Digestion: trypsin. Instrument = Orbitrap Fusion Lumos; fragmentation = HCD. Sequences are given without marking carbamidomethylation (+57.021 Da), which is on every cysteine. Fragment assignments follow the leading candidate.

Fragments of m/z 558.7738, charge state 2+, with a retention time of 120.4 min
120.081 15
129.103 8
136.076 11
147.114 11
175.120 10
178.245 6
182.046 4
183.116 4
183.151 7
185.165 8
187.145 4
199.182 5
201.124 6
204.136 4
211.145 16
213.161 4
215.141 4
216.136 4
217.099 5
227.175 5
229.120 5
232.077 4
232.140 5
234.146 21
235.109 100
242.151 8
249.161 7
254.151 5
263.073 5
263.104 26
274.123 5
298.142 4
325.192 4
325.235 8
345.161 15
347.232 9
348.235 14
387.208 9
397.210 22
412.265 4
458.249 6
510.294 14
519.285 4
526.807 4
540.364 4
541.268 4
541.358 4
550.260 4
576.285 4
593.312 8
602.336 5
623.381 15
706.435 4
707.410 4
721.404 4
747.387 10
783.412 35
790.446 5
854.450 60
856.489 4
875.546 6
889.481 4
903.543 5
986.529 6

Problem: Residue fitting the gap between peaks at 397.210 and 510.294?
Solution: Observed 113.084, residue mass 113.084, matched to leucine or isoleucine (L/I).

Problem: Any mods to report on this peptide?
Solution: No modifications to list.

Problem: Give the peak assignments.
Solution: 235.11 a2, 854.45 y7, 783.41 y6, 263.10 b2, 397.21 y3, 234.15 y2, 120.08 Imm-F, 345.16 int(ACL), 623.38 y5, 510.29 y4, 136.08 Imm-Y, 147.11 y1, 387.21 int(CLL), 129.10 y1-H2O, 458.25 int(ACLL), 227.18 int(LL), 199.18 int(LL-CO), 274.12 int(CL), 232.08 int(AC), 216.14 y2-H2O, 550.26 p-NH3^2

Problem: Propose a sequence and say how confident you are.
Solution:
1. DFACLLYSK (prob. 99%)

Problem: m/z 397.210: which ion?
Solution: m/z 397.210 = y3; the last 3 residues (YSK), charge 1+.

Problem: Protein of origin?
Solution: Ribonucleoside-diphosphate reductase small chain (rnr-2, P42170), residues 263 to 271.

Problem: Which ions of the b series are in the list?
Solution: b2.

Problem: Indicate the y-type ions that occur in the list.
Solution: y1, y2, y3, y4, y5, y6 and y7.